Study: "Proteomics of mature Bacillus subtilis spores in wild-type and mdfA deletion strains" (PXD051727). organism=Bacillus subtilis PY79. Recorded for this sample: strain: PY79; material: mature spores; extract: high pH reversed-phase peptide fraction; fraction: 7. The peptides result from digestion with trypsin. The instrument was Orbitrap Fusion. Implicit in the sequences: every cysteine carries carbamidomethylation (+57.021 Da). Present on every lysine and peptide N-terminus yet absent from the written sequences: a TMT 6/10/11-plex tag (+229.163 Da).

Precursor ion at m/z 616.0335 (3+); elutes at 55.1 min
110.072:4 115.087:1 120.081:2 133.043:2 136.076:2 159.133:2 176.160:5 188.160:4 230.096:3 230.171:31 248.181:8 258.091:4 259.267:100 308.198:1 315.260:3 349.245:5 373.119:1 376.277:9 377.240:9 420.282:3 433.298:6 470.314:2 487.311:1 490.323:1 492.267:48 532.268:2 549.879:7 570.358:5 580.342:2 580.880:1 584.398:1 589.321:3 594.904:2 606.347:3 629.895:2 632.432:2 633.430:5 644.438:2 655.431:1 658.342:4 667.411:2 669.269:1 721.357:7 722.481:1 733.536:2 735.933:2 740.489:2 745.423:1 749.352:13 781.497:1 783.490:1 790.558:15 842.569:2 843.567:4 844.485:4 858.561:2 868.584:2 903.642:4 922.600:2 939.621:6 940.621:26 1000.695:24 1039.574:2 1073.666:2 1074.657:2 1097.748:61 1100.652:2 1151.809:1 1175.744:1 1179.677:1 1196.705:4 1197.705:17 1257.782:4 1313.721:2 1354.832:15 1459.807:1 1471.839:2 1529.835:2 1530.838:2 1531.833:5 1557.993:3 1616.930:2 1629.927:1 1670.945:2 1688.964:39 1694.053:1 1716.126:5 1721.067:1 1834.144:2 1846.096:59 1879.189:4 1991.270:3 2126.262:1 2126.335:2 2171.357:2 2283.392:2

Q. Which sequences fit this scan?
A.
  FDPCPPIGKK (prob. 99%)

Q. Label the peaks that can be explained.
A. [(1097.748, "y6"), (1846.096, "precursor"), (492.267, "b2"), (230.171, "tag ion"), (1000.695, "y5"), (790.558, "y3"), (1354.832, "y8"), (749.352, "b4"), (376.277, "y1"), (377.240, "b1"), (721.357, "a4"), (349.245, "a1"), (1257.782, "y7"), (903.642, "y4"), (589.321, "b3"), (133.043, "C(cam) immonium"), (733.536, "y2"), (120.081, "F immonium"), (308.198, "internal-PPI"), (722.481, "internal-PPIGK"), (373.119, "internal-DPC")]

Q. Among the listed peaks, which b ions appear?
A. b1, b2, b3 and b4.